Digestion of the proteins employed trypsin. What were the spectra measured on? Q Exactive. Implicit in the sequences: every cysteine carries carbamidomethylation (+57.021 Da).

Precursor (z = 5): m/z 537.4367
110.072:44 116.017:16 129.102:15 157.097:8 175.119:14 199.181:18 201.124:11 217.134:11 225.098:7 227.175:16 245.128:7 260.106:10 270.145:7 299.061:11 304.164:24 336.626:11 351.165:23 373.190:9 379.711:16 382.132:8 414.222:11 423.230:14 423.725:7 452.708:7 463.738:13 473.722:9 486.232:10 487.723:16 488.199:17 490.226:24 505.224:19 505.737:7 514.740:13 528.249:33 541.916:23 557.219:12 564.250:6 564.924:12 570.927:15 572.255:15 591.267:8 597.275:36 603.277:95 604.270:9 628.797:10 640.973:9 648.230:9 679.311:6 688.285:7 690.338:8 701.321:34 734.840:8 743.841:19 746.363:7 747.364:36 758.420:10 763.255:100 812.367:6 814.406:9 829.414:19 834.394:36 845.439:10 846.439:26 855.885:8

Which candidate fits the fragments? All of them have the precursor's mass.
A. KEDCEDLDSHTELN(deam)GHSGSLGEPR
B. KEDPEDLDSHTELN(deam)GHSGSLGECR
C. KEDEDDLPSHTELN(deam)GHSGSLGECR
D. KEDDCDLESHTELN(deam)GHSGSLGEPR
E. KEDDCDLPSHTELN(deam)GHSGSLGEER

It's E: KEDDCDLPSHTELN(deam)GHSGSLGEER. Tally of matched b and y ions: 1 for A, 1 for B, 1 for C, 8 for D and 22 for E.

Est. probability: 99%
Fragment annotation: 763.255 is b6; 603.277 is y17+++; 110.072 is imm(H); 834.394 is y8; 747.364 is y7; 304.164 is y2; 490.226 is y4; 541.916 is y15+++; 743.841 is y14++; 488.199 is b4; 570.927 is y16+++; 572.255 is y11++; 175.119 is y1; 514.740 is y10++; 201.124 is int(SL); 628.797 is y12++; 486.232 is y9++; 648.230 is b5; 640.973 is y18+++; 382.132 is b6++; 734.840 is y14-H2O++; 690.338 is y6; 855.885 is y16++; 505.737 is y10-H2O++; 225.098 is int(SH); 679.311 is y19+++; 812.367 is y15++